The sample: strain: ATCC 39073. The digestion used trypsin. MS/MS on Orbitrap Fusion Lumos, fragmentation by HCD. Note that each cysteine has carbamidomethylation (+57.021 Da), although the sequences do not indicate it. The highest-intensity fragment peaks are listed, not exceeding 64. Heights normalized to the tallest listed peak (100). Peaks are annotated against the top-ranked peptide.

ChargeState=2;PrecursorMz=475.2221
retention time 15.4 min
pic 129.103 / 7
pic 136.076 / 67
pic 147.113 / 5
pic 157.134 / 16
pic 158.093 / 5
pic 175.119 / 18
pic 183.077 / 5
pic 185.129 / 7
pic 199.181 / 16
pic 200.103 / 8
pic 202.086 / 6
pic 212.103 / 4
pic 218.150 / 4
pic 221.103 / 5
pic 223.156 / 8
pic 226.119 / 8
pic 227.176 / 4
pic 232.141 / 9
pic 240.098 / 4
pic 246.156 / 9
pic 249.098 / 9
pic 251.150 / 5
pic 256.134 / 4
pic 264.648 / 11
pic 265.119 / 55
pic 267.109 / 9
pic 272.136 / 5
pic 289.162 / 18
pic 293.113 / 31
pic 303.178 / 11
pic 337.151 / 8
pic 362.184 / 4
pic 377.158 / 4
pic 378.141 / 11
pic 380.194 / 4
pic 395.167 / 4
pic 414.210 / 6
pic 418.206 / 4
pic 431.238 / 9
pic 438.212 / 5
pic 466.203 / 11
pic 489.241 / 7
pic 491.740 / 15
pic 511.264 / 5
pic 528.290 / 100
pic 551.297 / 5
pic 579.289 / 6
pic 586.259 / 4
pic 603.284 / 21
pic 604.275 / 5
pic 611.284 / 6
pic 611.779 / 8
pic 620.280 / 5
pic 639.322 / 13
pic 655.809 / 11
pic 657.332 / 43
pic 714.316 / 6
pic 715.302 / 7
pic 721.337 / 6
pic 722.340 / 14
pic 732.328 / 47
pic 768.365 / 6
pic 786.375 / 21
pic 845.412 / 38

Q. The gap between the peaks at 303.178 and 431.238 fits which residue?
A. The difference is 128.060, which corresponds to glutamine (Q), residue mass 128.059.

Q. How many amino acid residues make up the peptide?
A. Number of residues: 8.

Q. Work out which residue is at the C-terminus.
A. It is arginine (R).

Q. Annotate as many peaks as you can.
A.
- y1 +R, 175.119
- y2 +G, 232.141
- y3 +A, 303.178
- y4 +Q, 431.238
- y5 +P, 528.290
- y5^2, 264.648
- y6 +E, 657.332
- y7 +E, 786.375
- b2 +YE, 293.113
- y1-NH3, 158.093
- y4-NH3, 414.210
- y5-NH3, 511.264
- y5-NH3^2, 256.134
- y6-H2O, 639.322
- y7-H2O, 768.365
- a2, 265.119
- internal QA, 200.103
- internal PQ, 226.119
- Y immonium, 136.076

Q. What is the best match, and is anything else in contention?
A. YEEPQAGR
Estimated probability: 99%
Another precursor seems to contribute: IAQEHIENAENR [z=3] - b2 185.129, y2 289.162, y3 418.206, y4 489.241, b5 579.289, y5 603.284, y6 732.328, y7 845.412